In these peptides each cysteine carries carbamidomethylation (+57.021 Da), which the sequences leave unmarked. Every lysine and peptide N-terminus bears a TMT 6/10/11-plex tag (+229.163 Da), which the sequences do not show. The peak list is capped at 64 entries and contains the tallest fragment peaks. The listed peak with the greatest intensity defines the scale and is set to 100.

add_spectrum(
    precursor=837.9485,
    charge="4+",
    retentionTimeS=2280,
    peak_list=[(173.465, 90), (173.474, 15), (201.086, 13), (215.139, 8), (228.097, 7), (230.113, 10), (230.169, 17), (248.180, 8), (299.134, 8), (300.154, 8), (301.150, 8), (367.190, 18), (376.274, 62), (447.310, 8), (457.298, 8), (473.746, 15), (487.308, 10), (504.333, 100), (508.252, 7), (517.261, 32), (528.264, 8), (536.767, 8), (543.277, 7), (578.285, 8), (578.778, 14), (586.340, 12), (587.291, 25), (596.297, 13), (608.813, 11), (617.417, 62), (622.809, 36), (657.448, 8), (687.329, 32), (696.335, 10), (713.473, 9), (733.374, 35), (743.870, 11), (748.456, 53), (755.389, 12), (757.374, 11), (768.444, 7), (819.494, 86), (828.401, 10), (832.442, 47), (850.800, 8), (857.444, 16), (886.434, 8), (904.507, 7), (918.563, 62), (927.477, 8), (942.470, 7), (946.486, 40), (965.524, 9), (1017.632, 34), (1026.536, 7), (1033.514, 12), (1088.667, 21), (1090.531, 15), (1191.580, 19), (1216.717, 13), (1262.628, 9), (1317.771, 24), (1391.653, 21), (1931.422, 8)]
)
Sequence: INEM[Oxidation]VNSGTAEIADVEITQAVVAMLQK
Assignment confidence: very high
Formula: C138[13C]8H248N34[15N]2O48S2; Monoisotopic mass: 3347.7722 Da; Precursor mass error: -2.2 ppm; Share of listed intensity explained: 62%; Protein: Uncharacterized protein (CTHT_0000880, G0RYX1); Location: 644-670; Observed mass: 3347.765 Da; Residues whose order the peaks leave open: I1-N2, I12-I17
Assigned peaks:
internal-AE 201.086
internal-IT 215.139
internal-TQ 230.113
cleaved tag 230.169
internal-IAD 300.154
internal-VNS 301.150
y1 376.274
b2 457.298
y2-NH3 487.308
y2 504.333
b3 586.340
y3 617.417
b4 733.374
y4 748.456
b5-CH4SO 768.444
y5 819.494
b5 832.442
y6 918.563
b6 946.486
y7 1017.632
b8-CH4SO 1026.536
b7 1033.514
y8 1088.667
b8 1090.531
b9 1191.580
y9 1216.717
b10 1262.628
y10 1317.771
b11 1391.653

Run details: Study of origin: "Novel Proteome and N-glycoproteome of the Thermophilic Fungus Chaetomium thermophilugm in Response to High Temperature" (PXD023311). The biological source of the sample is Thermochaetoides thermophila. The sample: strain: CGMCC 3.17990; material: mycelium; medium: CCM medium; time: 3 days growth; temperature: 30, 50 and 55 °C mixed in one TMT set; fraction: 6. Digested with trypsin. How were the spectra acquired? On Q Exactive Plus, using HCD.